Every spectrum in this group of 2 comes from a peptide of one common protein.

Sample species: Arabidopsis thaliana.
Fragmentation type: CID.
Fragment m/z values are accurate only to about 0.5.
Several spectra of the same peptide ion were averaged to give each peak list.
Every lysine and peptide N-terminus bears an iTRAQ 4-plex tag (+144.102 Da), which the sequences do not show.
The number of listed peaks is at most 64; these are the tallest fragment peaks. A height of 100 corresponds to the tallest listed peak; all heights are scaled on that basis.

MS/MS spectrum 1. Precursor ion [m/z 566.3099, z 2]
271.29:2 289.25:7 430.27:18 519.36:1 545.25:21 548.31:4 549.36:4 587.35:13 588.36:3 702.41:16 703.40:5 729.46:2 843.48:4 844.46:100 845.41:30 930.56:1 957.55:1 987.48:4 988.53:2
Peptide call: GLDDIADIR, 99%
Fragment assignments:
- y(2)-NH3, 271.29
- b(3), 430.27
- b(4), 545.25
- y(5), 587.35
- y(5) M+1, 588.36
- y(6), 702.41
- y(6) M+1, 703.40
- b(6), 729.46
- b(7), 844.46
- b(7) M+1, 845.41
- y(8), 930.56
- b(8), 957.55

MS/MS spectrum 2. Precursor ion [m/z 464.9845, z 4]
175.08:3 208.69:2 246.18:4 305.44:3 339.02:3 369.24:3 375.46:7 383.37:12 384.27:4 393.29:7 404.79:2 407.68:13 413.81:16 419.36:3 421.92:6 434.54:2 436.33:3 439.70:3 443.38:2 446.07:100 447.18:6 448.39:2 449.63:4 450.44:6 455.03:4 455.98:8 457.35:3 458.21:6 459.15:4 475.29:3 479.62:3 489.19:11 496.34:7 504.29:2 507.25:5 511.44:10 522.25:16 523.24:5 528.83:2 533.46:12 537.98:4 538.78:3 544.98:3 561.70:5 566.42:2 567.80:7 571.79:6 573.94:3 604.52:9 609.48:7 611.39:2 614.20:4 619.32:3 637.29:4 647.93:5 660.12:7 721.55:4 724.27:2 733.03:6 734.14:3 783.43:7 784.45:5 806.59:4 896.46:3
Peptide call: DRFSWLRDDEFAR, 99%
Fragment assignments:
- y(1), 175.08
- y(2), 246.18
- y(3), 393.29
- b(8)+++, 407.68
- b(9)+++, 446.07
- b(10)+++, 489.19
- y(8)++, 511.44
- y(4), 522.25
- y(4) M+1, 523.24
- y(12)+++, 533.46
- y(9)++, 604.52
- y(5), 637.29

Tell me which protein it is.
Lipoxygenase 2, chloroplastic (LOX2, P38418).

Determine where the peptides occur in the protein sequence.
GLDDIADIR (94-102), DRFSWLRDDEFAR (390-402).

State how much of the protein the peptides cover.
Covered: 22 of 896 residues = 2%.